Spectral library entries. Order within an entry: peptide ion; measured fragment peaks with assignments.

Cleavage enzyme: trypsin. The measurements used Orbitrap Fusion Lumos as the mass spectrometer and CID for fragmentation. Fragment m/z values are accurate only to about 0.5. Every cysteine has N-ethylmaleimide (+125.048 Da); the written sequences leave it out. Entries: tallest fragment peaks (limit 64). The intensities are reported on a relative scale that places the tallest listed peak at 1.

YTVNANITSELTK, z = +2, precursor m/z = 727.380
<pre>
346.2:0.13
361.1:0.26 y3
460.3:0.15
504.2:0.14
531.0:0.16 b5-H2O
557.1:0.67
558.2:0.54
577.2:0.57 y5
589.6:0.14
590.5:0.28
595.1:0.51 y11²⁺
615.1:0.16
645.1:0.15 b6-H2O
645.8:0.16 y12²⁺
647.0:0.17
654.7:0.43
655.5:0.16
658.1:0.14
659.1:0.13
670.8:0.23
671.6:0.17
672.3:0.20
678.1:0.53 y6
678.9:0.13 y6 isotope
702.7:0.25
709.2:0.29
710.2:0.25
711.1:0.99
711.7:0.73
715.4:0.26
718.7:0.33
742.0:0.14
745.9:0.32
753.9:0.23
754.9:0.48
758.2:0.66 b7-H2O
759.2:0.68 b7-NH3
760.1:0.16 b7-NH3 isotope
776.4:0.15
791.3:0.47 y7
793.9:0.13
798.2:0.14
802.3:0.28
803.1:0.23
810.7:0.15
811.6:0.28
812.3:0.64
860.6:0.17
871.4:0.16
872.4:0.16
877.2:0.15 b8
887.4:0.14
901.3:0.15
905.2:1.00 y8
909.8:0.86
910.9:0.19
953.5:0.34
954.2:0.14
976.3:0.58 y9
994.9:0.23
1003.3:0.35
1090.4:0.93 y10
1103.7:0.22
1189.5:0.67 y11
</pre>
Estimated confidence: confident

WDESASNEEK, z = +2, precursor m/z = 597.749
<pre>
228.3:0.02
258.0:0.02
273.2:0.02
276.1:0.03 y2
284.2:0.03
285.1:0.14
301.1:0.16
302.1:0.12
303.0:0.02
361.3:0.02
385.9:0.02
387.2:0.02
402.2:0.03
403.1:0.02
405.0:0.04 y3
414.0:0.05
431.1:0.09 b3
472.2:0.02
482.8:0.05
490.2:0.03 a4
499.9:0.02 b4-H2O
501.0:0.05
516.1:0.03
517.0:0.02
518.1:0.08 b4
519.1:0.06
524.8:0.02
539.8:0.02
540.9:0.02
548.5:0.04
549.7:0.09
553.4:0.04
554.2:0.02
562.6:0.02
564.8:0.02
565.8:0.03
571.2:0.10 b5-H2O
572.0:0.04 b5-H2O isotope
575.2:0.04
580.1:0.36
587.8:0.03
588.9:1.00 p-H2O²⁺
606.1:0.24 y5
633.4:0.02
659.0:0.02
662.0:0.02
677.1:0.15 y6
705.1:0.02
764.2:0.29 y7
790.1:0.02 b7
793.1:0.05
875.2:0.06 y8-H2O
876.1:0.02 y8-H2O isotope
893.2:0.36 y8
894.2:0.32
895.4:0.02
901.2:0.02 b8-H2O
902.3:0.02
919.3:0.02 b8
1008.1:0.04
1008.7:0.03
1030.3:0.02 b9-H2O
1031.4:0.03
1048.2:0.04 b9
</pre>
Estimated confidence: confident

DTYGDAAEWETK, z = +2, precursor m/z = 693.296
<pre>
248.1:0.09 y2
288.2:0.16
336.1:0.07
357.0:0.07
359.3:0.06
362.1:0.13
367.2:0.05
375.1:0.09
376.1:0.08
377.2:0.13 y3
391.3:0.06
406.0:0.07
417.2:0.11
431.0:0.05
433.0:0.06
437.1:0.09 b4
480.1:0.09
490.1:0.06
502.3:0.07
506.0:0.51
512.0:0.07
519.0:0.06
520.2:0.08
529.9:0.07
534.0:0.07 b5-H2O
541.7:0.06
547.0:0.12
549.3:0.05
551.9:0.15 b5
563.1:0.46 y4
564.2:0.09 y4 isotope
579.3:0.06
585.0:1.00 y10²⁺
605.1:0.21 b6-H2O
614.3:0.26
623.0:0.22 b6
657.3:0.07
658.1:0.15
658.7:0.05
665.1:0.08
670.4:0.07
674.0:0.13
675.1:0.79 y5-NH3
676.1:0.54
683.5:0.05
684.3:0.27 p-H2O²⁺
763.2:0.36 y6
805.1:0.10 b8-H2O
819.1:0.06
823.1:0.24 b8
834.2:0.27 y7
866.1:0.09
872.6:0.05
949.2:0.20 y8
991.3:0.06 b9-H2O
1006.2:0.63 y9
1009.2:0.18 b9
1010.3:0.16
1011.3:0.44
1082.5:0.09
1119.8:0.05
1138.2:0.15 b10
1169.4:0.27 y10
1239.3:0.13 b11
</pre>
Estimated confidence: confident

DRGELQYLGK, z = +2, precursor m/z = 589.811
<pre>
204.1:0.10 y2
272.1:0.03 b2
286.1:0.04
317.3:0.05
335.1:0.04
353.0:0.05
354.7:0.05
371.1:0.05
372.3:0.05
399.0:0.03
438.4:0.04
451.5:0.04
458.2:0.06 b4
464.4:0.05
480.2:0.13 y4
490.6:0.09
496.7:0.05
506.2:0.03
508.0:0.03
514.1:0.05
515.2:0.04
523.5:0.05
531.6:0.05
532.3:1.00 y9²⁺
533.0:0.04
535.0:0.03
536.1:0.04
541.4:0.03
551.6:0.03
557.4:0.04
567.1:0.05
571.1:0.10 b5
572.1:0.23
577.8:0.06
579.3:0.03
580.6:0.56 p-H2O²⁺
581.5:0.06
628.3:0.03
647.0:0.03
656.1:0.09
664.1:0.03
665.2:0.08
680.4:0.04
685.2:0.04
696.2:0.03
699.2:0.23 b6
705.6:0.11
706.4:0.04
721.3:0.05 y6
779.2:0.14
780.2:0.27
834.3:0.04 a7
862.2:0.25 b7
903.5:0.05
907.3:0.07
917.2:0.03
947.4:0.09 a8
949.2:0.05
950.3:0.18
975.3:0.47 b8
1020.2:0.03
1032.4:0.18 b9
1050.5:0.11
1065.2:0.05
</pre>
Estimated confidence: confident

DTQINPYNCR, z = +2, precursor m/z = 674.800
<pre>
292.2:0.04
327.1:0.09 b3-H2O
339.1:0.04
345.0:0.26 b3
356.2:0.03
403.2:0.11 y2
429.4:0.03
430.3:0.05
440.2:0.04 b4-H2O
458.1:0.40 b4
459.0:0.03 b4 isotope
468.7:0.03
517.2:0.07 y3
527.1:0.04
531.1:0.04
536.2:0.04
544.0:0.05
545.8:0.03
554.2:0.07 b5-H2O
555.1:0.11 b5-NH3
556.3:0.06
558.0:0.06
566.6:0.21 y8²⁺
572.1:0.37 b5
573.9:0.04
575.7:0.08
588.8:0.03
589.5:0.07
615.9:0.06
617.2:0.08
618.0:0.04
619.2:0.04
630.0:0.05
635.0:0.05
652.1:0.06
656.4:0.06
657.3:0.15
665.7:0.50 p-H2O²⁺
680.1:0.04 y4
715.8:0.03
742.0:0.03
775.1:0.12
777.1:1.00 y5
778.2:0.04 y5 isotope
823.1:0.03
854.7:0.03
889.1:0.04
891.2:0.95 y6
893.7:0.04
919.1:0.08
920.1:0.04
921.0:0.03
946.1:0.04
947.4:0.04
949.3:0.05
951.3:0.06
983.2:0.04
1004.1:0.17 y7
1035.3:0.05
1037.3:0.04
1122.3:0.03
1132.8:0.04
1150.8:0.04
1174.3:0.04 b9
</pre>
Estimated confidence: confident